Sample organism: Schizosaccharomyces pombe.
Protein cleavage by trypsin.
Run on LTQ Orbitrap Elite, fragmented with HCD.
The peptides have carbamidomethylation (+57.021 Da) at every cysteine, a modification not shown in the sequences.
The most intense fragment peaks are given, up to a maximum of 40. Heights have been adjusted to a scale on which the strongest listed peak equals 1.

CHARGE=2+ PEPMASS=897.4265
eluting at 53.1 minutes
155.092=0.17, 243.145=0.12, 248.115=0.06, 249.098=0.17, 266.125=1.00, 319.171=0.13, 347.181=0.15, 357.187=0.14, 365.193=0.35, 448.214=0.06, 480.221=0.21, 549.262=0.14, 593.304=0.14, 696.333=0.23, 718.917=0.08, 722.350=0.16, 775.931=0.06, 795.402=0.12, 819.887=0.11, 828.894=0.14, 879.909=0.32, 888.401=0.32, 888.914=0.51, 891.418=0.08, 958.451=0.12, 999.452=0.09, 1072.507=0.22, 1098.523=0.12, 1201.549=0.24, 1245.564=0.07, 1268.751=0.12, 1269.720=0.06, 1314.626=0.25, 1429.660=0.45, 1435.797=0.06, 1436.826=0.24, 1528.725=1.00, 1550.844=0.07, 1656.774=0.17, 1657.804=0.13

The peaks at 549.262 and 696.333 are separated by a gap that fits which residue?
Observed 147.071, residue mass 147.068, matched to phenylalanine (F).

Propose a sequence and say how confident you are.
HQVDLENYVFTEGSR - almost certain, 99%

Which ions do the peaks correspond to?
248.115 b2-H2O, 249.098 b2-NH3, 266.125 b2, 319.171 y3, 347.181 b3-H2O, 365.193 b3, 448.214 y4, 480.221 b4, 549.262 y5, 593.304 b5, 696.333 y6, 722.350 b6, 795.402 y7, 819.887 y14-H2O^2, 828.894 y14^2, 888.914 parent-NH3^2, 958.451 y8, 999.452 b8, 1072.507 y9, 1098.523 b9, 1201.549 y10, 1314.626 y11, 1429.660 y12, 1528.725 y13, 1656.774 y14